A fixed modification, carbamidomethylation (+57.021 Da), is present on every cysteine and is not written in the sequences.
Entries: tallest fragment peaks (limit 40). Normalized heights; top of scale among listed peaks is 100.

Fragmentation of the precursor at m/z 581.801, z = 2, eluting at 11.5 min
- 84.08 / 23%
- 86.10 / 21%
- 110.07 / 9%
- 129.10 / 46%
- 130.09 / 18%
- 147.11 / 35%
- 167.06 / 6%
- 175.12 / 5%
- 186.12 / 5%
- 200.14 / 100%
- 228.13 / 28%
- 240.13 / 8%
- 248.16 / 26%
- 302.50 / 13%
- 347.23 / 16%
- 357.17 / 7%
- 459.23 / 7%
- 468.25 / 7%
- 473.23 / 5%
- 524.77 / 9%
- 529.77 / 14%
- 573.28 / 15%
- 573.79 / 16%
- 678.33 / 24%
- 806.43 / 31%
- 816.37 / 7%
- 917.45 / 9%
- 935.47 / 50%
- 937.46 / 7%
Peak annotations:
147.11  y1 +K
248.16  y2 +T
347.23  y3 +V
678.33  y6 +SED
806.43  y7 +K
935.47  y8 +E
468.25  y8²⁺
524.77  y9²⁺ +I
228.13  b2 +NI
357.17  b3 +E
816.37  b7
129.10  y1-H2O
130.09  y1-NH3
917.45  y8-H2O
459.23  y8-H2O²⁺
200.14  a2
573.28  precursor-NH3²⁺
84.08  immonium K-NH3
86.10  immonium L/I
573.79  precursor-NH3²⁺ M+1
Best candidate: NIEKSEDVTK 99%
Monoisotopic mass: 1161.5877 Da; Bonds covered: 7 of 9; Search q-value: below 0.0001; From protein: RNA polymerase II subunit A C-terminal domain phosphatase (A0A7M7QSE5); Location: 372-381; Residues whose order the peaks leave open: S5-D7

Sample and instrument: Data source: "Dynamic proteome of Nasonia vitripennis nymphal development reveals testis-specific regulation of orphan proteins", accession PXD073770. The material is from Nasonia vitripennis. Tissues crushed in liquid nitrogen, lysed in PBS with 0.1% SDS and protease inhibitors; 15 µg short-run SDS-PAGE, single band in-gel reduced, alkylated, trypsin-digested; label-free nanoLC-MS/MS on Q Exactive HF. Protein digestion was performed with trypsin. The mass spectrometer was Q Exactive HF.